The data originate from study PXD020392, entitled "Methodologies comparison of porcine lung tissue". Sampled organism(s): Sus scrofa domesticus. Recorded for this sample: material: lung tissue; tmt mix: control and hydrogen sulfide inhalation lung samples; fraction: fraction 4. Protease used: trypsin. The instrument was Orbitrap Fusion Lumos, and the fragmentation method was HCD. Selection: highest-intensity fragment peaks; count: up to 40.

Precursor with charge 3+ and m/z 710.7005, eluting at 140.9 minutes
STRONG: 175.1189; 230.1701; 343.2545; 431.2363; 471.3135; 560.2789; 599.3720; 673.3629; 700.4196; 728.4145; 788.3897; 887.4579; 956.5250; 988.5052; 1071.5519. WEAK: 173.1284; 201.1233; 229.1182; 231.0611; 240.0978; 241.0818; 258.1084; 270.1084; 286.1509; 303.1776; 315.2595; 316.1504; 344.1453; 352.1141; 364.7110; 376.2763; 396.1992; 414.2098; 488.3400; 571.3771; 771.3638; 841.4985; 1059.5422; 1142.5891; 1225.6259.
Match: (tmt)-LQQELDDATVDLEQQR
How sure: secure
Competing matches: n/a
Molecular formula: C86[13C]4H149N24[15N]O34; Monoisotopic mass: 2129.0803 Da; Intensity explained: 93%; Cleavages seen: 15 of 15; Residues the ladder does not order: none
Assigned peaks: b4 (728.4145), y6 (788.3897), b2 (471.3135), y5 (673.3629), b3 (599.3720), b1 (343.2545), b7 (1071.5519), y7 (887.4579), y4 (560.2789), y3 (431.2363), cleaved tag (230.1701), y1 (175.1189), a4 (700.4196), b6 (956.5250), y8 (988.5052), b5 (841.4985), int(QE-18) (240.0978), int(TV) (201.1233), a3 (571.3771), int(TV-28) (173.1284), int(LD) (229.1182), y2-17 (286.1509), b9-18 (1225.6259), y2 (303.1776), a1 (315.2595), int(LDD) (344.1453), int(DD) (231.0611), int(QE) (258.1084), y9 (1059.5422), b8 (1142.5891), y3-17 (414.2098), int(TVD) (316.1504), y6-17 (771.3638)